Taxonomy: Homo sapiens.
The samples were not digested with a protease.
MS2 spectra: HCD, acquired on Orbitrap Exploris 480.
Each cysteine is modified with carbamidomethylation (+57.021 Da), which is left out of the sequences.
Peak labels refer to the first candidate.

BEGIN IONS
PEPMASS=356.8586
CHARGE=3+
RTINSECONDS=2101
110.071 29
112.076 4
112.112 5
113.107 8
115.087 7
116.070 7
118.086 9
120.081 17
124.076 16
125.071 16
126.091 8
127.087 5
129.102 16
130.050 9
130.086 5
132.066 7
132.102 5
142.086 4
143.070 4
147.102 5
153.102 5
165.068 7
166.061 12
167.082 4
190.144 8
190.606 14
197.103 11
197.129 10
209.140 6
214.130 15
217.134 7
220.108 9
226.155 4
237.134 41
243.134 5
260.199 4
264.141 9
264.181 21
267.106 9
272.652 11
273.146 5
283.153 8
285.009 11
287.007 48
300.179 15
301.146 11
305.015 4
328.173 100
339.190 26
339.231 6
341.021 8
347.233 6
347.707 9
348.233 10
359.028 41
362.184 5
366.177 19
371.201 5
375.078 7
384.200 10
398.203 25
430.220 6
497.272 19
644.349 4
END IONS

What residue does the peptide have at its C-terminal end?
Residue: leucine or isoleucine (L/I).

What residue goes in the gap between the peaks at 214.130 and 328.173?
Measured gap 114.043 versus residue mass 114.043: a match to asparagine (N).

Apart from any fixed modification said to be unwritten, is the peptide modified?
None.

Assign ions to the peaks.
132.102 (y1 +L), 398.203 (y3 +HE), 497.272 (y4 +V), 371.201 (y6++ +PF), 214.130 (b2 +GR), 328.173 (b3 +N), 243.134 (y2-H2O), 197.103 (b2-NH3), 300.179 (a3), 366.177 (VHE internal), 384.200 (FVH internal), 110.071 (H immonium), 120.081 (F immonium)

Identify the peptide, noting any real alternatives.
  GRNPFVHEL 99%

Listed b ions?
b2 and b3.

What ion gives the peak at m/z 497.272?
Assignment for m/z 497.272: y4, i.e. the last 4 residues (VHEL), charge 1+.

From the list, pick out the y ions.
y1, y3, y4 and y6.

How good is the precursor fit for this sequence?
Compared with the calculated m/z (356.8577), the error amounts to +2.6 ppm.